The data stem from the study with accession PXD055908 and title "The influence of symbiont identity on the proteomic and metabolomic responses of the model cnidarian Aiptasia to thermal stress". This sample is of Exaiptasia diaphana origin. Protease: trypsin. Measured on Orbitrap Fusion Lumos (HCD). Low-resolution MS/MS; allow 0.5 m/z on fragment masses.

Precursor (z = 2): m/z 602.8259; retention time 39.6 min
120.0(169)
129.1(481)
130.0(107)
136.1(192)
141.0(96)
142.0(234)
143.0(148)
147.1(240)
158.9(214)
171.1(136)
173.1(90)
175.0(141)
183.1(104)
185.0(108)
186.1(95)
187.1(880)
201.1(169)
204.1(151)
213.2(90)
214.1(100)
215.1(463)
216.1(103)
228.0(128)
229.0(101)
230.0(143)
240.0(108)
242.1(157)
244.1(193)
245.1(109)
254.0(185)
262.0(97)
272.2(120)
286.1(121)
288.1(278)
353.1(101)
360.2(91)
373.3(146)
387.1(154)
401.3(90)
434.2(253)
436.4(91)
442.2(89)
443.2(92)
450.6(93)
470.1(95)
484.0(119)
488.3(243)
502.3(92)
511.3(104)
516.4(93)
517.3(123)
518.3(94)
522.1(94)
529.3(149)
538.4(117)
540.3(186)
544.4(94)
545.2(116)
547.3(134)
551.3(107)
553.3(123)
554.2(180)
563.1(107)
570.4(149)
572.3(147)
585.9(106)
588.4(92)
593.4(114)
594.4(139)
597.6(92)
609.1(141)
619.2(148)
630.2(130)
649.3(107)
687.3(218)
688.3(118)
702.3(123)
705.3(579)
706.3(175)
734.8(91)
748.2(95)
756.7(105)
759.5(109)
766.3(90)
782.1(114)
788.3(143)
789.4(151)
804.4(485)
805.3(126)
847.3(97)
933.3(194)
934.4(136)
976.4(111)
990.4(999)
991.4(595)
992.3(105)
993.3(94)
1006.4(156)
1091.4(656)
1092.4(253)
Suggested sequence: ITGEVTGLTEGK
Chance of being right: 0.99
Not ruled out: none
Mods: none
Theoretical neutral mass: 1203.6347 Da
Organism: Exaiptasia diaphana
Observed mass: 1203.637 Da
What each peak is:
- 129.1: y1-18
- 147.1: y1
- 187.1: a2
- 204.1: y2
- 215.1: b2
- 244.1: a3
- 254.0: b3-18
- 272.2: b3
- 353.1: y7^2
- 401.3: b4
- 434.2: y4
- 547.3: y5
- 687.3: y7-18
- 688.3: y7-18 M+1
- 705.3: y7
- 706.3: y7 M+1
- 804.4: y8
- 805.3: y8 M+1
- 933.3: y9
- 934.4: y9 M+1
- 990.4: y10
- 991.4: y10 M+1
- 1091.4: y11
- 1092.4: y11 M+1